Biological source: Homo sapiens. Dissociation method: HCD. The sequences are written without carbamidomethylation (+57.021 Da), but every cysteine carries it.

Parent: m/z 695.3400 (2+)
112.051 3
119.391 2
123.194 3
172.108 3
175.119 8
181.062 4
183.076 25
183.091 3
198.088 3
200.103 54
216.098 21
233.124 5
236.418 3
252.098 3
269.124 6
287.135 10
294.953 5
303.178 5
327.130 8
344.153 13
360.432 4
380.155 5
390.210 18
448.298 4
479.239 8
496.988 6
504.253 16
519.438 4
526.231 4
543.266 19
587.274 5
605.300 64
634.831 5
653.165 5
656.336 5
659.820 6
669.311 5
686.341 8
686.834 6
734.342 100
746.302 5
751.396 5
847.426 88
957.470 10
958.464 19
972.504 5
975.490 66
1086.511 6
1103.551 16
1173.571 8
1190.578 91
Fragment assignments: a2 = 172.108 | y1 = 175.119 | b2-NH3 = 183.076 | int QS-H2O = 198.088 | b2 = 200.103 | int QS = 216.098 | b3-H2O = 269.124 | b3 = 287.135 | y2 = 303.178 | y3 = 390.210 | y8-H2O²⁺ = 479.239 | y4 = 504.253 | b5-NH3 = 526.231 | y9-H2O²⁺ = 543.266 | y10-NH3²⁺ = 587.274 | y5 = 605.300 | b6 = 656.336 | y11²⁺ = 659.820 | precursor-H2O²⁺ = 686.341 | y6 = 734.342 | y7 = 847.426 | y8-H2O = 957.470 | y8-NH3 = 958.464 | y8 = 975.490 | y9-NH3 = 1086.511 | y9 = 1103.551 | y10 = 1190.578
Top candidate: AQSQQLETNSQR (0.99)
Elemental formula: C54H92N20O23
Intensity explained: 85%
Backbone bonds with an ion: 11 of 11
Protein: Replication factor C subunit 3 (RFC3, P40938)
Protein positions: 116-127
Species: Homo sapiens
Observed mass: 1388.665 Da